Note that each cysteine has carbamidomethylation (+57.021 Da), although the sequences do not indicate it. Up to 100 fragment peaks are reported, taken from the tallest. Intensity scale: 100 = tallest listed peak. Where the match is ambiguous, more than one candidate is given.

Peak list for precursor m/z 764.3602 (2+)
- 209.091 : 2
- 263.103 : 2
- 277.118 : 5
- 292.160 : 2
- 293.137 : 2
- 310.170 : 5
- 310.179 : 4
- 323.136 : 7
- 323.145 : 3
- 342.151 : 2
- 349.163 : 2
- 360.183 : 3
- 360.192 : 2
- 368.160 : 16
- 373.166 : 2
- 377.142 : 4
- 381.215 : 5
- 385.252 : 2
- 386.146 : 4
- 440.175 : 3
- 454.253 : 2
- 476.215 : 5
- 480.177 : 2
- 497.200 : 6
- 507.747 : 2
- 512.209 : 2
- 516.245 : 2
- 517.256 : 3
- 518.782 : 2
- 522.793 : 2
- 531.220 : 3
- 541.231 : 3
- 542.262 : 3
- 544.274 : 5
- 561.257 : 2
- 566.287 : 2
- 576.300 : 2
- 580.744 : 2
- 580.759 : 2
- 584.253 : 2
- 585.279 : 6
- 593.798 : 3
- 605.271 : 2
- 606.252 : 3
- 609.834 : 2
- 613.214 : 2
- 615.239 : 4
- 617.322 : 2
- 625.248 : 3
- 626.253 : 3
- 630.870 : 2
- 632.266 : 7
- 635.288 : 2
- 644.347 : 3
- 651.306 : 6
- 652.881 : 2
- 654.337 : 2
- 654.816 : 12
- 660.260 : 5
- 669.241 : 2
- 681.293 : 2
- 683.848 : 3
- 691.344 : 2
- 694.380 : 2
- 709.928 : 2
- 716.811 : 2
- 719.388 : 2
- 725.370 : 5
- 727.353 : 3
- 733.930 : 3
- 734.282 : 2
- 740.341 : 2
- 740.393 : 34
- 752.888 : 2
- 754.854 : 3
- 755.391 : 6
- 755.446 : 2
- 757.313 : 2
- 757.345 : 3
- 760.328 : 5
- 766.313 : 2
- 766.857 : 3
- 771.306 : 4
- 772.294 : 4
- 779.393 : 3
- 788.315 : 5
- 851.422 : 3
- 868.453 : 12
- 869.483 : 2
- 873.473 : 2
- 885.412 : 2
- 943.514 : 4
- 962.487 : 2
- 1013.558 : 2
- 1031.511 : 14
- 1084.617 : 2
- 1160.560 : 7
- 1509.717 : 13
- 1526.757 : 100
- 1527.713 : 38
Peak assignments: 310.179 y2, 381.215 y3, 544.274 y4, 740.393 y6, 868.453 y7, 1031.511 y8, 1160.560 y9, 368.160 b3, 497.200 b4, 660.260 b5, 788.315 b6, 851.422 y7-NH3, 507.747 y8-NH3^2+, 771.306 b6-NH3, 632.266 a5, 760.328 a6, 1527.713 prec, 360.192 int PVY
First choice: GYFEYQPVYAYK
Match confidence: 99%
Runners-up: nothing close
Modifications: none
Molecular formula: C76H98N14O20
Calculated mass: 1526.7082 Da
Explained intensity: 34%
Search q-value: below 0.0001
From protein: histidine kinase (Amuc_1727, B2UMI9)
Residues: 70-81
Precursor neutral mass: 1526.706 Da
Order not shown by the fragments: G1-F3, P7-V8, Y11-K12

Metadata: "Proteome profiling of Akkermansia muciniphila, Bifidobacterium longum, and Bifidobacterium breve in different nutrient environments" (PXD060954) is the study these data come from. Taxon: Akkermansia muciniphila ATCC BAA-835. Experimental condition: strain: ATCC BAA-835; treatment: monoculture; medium: BHI base medium; material: cell pellet; time: 24 h. The sample was digested using trypsin. The instrument in this experiment was timsTOF Pro.